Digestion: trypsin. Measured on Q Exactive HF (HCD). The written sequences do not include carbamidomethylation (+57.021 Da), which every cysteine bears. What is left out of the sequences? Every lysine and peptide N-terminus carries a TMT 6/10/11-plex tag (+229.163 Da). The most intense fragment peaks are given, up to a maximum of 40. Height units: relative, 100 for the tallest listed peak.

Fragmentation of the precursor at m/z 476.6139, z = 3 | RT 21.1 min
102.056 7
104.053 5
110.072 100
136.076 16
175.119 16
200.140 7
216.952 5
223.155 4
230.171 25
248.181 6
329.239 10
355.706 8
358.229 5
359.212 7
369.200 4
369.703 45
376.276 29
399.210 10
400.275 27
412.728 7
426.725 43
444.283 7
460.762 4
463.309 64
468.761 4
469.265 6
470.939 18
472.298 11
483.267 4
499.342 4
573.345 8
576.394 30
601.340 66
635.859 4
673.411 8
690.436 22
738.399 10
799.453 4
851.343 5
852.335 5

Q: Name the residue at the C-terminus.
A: Lysine, K.

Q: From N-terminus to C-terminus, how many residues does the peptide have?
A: 8 residues long.

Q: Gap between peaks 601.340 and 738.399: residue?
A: The peaks are 137.059 apart, matching histidine (H) with residue mass 137.059.

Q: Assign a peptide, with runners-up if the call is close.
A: EIEHNLSK
P(correct): 99%
Lower-ranked matches: none

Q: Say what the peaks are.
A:
y1+: 376.276
y2+: 463.309
y3+: 576.394
y4+: 690.436
b1+: 359.212
b2+: 472.298
b3+: 601.340
b4+: 738.399
b4++: 369.703
b5++: 426.725
b6++: 483.267
y2-H2O++: 223.155
y4-NH3+: 673.411
a3+: 573.345
p-NH3+++: 470.939
imm. E: 102.056
imm. H: 110.072
tag ion: 230.171
Likely also present: VAVDGQHICEYSHR, charge 4, m/z 475.74; its peaks: y1+ 175.119, y3+ 399.210, b2+ 400.275, b3+ 499.342, b6+ 799.453, y6+ 851.343